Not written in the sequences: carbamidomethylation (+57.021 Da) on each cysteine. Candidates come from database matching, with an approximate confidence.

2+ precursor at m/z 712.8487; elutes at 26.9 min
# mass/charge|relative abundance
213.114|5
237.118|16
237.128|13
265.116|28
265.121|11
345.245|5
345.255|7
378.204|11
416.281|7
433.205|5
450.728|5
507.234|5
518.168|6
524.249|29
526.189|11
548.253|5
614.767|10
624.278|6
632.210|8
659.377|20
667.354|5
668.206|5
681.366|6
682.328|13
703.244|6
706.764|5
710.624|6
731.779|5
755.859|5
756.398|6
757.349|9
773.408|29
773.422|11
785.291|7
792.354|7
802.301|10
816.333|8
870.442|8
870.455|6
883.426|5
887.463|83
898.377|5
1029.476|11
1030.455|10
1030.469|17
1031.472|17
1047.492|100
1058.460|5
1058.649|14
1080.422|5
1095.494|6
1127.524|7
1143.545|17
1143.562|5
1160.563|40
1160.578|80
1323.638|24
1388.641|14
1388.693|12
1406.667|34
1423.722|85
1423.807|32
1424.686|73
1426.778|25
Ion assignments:
ion	m/z
y3 +VVK	345.245
y4 +A	416.281
y6 +EN	659.377
y7 +N	773.408
y8 +N	887.463
y9 +C	1047.492
y9^2+	524.249
y10 +L	1160.578
y11 +Y	1323.638
b2 +TY	265.121
b3 +L	378.204
b9	1080.422
y7-17	756.398
y8-17	870.442
y9-18	1029.476
y9-17	1030.469
y10-17	1143.545
a2	237.128
p	1424.686
internal-CNNE	518.168
y9-17 M+1	1031.472
Interpretation: TYLCNNENAVVK
Match confidence: confident
Alternatives: n/a
Modified residues: only the fixed ones
Elemental formula: C60H97N17O21S
Mass error: +4.4 ppm
Explained intensity: 52%
Bonds covered: 8 of 11
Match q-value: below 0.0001
Precursor neutral mass: 1423.683 Da
Stretches of unproven order: E7-N8, V10-K12

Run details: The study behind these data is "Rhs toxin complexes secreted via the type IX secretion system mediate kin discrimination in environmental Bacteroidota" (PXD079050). Origin (species): Chryseobacterium nematophagum. Recorded for this sample: material: culture supernatant (secreted proteins); genotype: wild type; time: overnight culture; extract: TCA precipitation. Proteolytic enzyme: trypsin. The measurements were made on timsTOF HT.